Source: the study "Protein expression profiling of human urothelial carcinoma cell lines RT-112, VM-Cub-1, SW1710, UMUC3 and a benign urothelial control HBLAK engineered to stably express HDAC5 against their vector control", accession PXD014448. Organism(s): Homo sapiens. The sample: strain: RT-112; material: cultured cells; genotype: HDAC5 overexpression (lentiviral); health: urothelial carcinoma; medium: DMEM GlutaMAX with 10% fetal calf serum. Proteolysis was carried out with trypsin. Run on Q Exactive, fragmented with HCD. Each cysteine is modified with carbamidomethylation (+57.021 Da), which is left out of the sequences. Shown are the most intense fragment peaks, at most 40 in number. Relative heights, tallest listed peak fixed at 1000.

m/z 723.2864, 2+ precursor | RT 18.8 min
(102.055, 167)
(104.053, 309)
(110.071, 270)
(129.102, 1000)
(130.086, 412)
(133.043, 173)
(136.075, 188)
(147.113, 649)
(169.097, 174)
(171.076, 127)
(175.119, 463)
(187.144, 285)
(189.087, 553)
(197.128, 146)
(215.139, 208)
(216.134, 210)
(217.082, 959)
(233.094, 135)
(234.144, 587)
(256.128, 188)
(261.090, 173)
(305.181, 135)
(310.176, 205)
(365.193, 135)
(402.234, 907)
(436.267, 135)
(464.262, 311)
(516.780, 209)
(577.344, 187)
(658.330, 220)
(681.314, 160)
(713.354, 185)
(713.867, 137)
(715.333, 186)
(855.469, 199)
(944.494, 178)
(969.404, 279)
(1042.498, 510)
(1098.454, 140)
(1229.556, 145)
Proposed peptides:
1. SEMECQNQEYK: very strong
Molecular formula: C57H88N16O24S2 | Precursor error: -1.1 ppm | Matched intensity: 44% | Backbone bonds with an ion: 6 of 10 | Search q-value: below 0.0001 | Protein: Keratin, type I cytoskeletal 13 (KRT13, P13646) | Observed mass: 1444.558 Da | Order taken from the database: S1-E2, C5-Q6, N7-E9
Fragment ions:
(102.055, 167) "imm. E"
(104.053, 309) "imm. M"
(110.071, 270) "?"
(129.102, 1000) "y1-H2O"
(130.086, 412) "y1-NH3"
(133.043, 173) "imm. C(cam)"
(136.075, 188) "imm. Y"
(147.113, 649) "y1"
(169.097, 174) "?"
(171.076, 127) "?"
(175.119, 463) "?"
(187.144, 285) "?"
(189.087, 553) "a2"
(197.128, 146) "?"
(215.139, 208) "?"
(216.134, 210) "?"
(217.082, 959) "b2"
(233.094, 135) "?"
(234.144, 587) "?"
(256.128, 188) "?"
(261.090, 173) "?"
(305.181, 135) "?"
(310.176, 205) "y2"
(365.193, 135) "?"
(402.234, 907) "?"
(436.267, 135) "?"
(464.262, 311) "?"
(516.780, 209) "?"
(577.344, 187) "?"
(658.330, 220) "?"
(681.314, 160) "y5"
(713.354, 185) "?"
(713.867, 137) "?"
(715.333, 186) "?"
(855.469, 199) "?"
(944.494, 178) "?"
(969.404, 279) "y7"
(1042.498, 510) "?"
(1098.454, 140) "y8"
(1229.556, 145) "?"